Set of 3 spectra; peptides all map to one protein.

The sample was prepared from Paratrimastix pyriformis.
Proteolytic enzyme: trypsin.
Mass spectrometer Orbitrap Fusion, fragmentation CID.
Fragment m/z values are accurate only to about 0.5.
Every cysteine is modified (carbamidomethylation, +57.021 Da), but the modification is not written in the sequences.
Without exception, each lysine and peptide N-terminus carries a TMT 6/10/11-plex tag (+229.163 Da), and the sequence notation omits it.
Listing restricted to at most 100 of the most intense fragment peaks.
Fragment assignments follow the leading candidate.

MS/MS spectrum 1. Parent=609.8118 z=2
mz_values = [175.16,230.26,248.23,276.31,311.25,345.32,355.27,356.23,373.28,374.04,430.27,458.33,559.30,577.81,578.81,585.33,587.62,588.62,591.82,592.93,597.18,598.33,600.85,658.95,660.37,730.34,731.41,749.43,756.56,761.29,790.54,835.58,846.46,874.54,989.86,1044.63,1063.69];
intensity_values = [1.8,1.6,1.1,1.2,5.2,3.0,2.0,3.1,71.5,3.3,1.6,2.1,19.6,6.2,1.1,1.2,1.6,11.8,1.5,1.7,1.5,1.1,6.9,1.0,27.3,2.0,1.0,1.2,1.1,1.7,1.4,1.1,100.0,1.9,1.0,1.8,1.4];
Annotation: y_1 = 175.16; y_3 = 373.28; y_5 = 559.30; b_1 = 345.32; b_2 = 458.33; b_4 = 660.37; b_6 = 846.46; y_3-H2O = 355.27; y_3-NH3 = 356.23; parent-H2O 2+ = 600.85
Putative IDs:
1) DISDADPTR [0.99]

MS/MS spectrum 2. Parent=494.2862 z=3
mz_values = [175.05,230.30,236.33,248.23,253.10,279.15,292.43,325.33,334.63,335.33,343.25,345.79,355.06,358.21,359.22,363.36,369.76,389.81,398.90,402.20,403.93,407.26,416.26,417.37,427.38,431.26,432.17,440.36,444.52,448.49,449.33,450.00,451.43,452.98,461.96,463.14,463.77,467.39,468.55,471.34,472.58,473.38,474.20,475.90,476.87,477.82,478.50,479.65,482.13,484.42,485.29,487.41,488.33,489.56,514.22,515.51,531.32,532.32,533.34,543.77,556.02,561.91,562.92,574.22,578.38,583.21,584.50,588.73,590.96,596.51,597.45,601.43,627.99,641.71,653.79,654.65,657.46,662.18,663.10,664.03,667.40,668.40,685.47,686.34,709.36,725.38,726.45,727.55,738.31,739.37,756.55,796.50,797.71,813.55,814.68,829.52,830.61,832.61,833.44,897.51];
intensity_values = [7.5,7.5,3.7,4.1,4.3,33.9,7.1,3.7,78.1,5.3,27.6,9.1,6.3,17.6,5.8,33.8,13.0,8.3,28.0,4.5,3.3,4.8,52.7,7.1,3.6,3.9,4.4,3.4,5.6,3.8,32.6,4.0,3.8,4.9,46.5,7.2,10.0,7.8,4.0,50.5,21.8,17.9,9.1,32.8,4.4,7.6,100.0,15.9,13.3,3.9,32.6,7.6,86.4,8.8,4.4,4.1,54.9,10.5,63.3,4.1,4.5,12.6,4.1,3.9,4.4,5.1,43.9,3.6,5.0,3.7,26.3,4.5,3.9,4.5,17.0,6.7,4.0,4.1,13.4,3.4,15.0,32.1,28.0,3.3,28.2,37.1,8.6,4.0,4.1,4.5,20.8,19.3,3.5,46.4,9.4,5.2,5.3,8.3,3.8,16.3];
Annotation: y_4 = 416.26; y_5 = 531.32; y_6 = 668.40; y_6 2+ = 334.63; y_7 = 725.38; y_7 2+ = 363.36; y_8 = 796.50; y_8 2+ = 398.90; y_9 = 897.51; y_9 2+ = 449.33; b_1 = 358.21; b_2 = 471.34; b_3 = 584.50; b_4 = 685.47; b_5 = 756.55; b_6 = 813.55; b_7 2+ = 475.90; b_8 2+ = 533.34; b_9 2+ = 561.91; b_10 2+ = 597.45; b_11 2+ = 653.79; y_8-H2O 2+ = 389.81; b_4-H2O = 667.40; parent-H2O 3+ = 488.33; y_4 iso1 = 417.37; y_5 iso1 = 532.32; b_4 iso1 = 686.34; y_7 iso1 = 726.45; b_6 iso1 = 814.68
Putative IDs:
1) QLITAGHDGAIR [0.99]

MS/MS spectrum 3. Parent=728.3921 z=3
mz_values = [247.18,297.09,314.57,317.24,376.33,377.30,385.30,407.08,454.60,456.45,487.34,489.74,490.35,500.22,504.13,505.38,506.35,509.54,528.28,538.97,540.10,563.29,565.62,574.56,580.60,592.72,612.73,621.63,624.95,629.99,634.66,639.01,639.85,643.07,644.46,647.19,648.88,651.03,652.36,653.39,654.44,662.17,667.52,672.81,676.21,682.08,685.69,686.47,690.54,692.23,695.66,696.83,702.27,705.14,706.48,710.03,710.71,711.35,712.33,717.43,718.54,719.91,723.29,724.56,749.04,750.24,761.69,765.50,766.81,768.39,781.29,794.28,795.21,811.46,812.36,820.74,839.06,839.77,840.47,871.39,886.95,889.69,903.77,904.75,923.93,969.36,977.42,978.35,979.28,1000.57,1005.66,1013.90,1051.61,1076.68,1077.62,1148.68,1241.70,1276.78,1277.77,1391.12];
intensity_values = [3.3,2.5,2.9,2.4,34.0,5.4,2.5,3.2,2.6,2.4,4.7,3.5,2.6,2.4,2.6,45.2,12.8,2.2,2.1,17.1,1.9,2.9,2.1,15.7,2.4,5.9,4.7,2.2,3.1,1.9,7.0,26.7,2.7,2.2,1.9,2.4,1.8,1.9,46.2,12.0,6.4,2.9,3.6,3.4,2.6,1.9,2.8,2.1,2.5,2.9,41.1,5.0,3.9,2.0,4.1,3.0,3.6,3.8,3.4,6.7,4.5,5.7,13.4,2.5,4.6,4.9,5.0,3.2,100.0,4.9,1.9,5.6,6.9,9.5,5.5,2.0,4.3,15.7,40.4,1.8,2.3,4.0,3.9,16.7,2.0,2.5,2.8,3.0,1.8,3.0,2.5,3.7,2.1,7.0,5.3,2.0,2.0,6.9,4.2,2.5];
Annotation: y_1 = 376.33; y_2 = 505.38; y_3 = 652.36; y_4 = 723.29; b_6 = 977.42; b_7 = 1076.68; b_7 2+ = 538.97; b_8 2+ = 574.56; b_9 = 1276.78; b_9 2+ = 639.01; b_10 2+ = 695.66; b_12 2+ = 766.81; b_13 2+ = 839.77; b_14 2+ = 904.75; y_2-H2O = 487.34; y_2 iso1 = 506.35; y_3 iso1 = 653.39; b_7 iso1 = 1077.62; b_9 iso1 = 1277.77
Putative IDs:
1) FGWEPMVAEIAAFEK [0.99]

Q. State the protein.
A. Cilia- and flagella-associated protein 44 (PAPYR_294, A0ABQ8UVC0).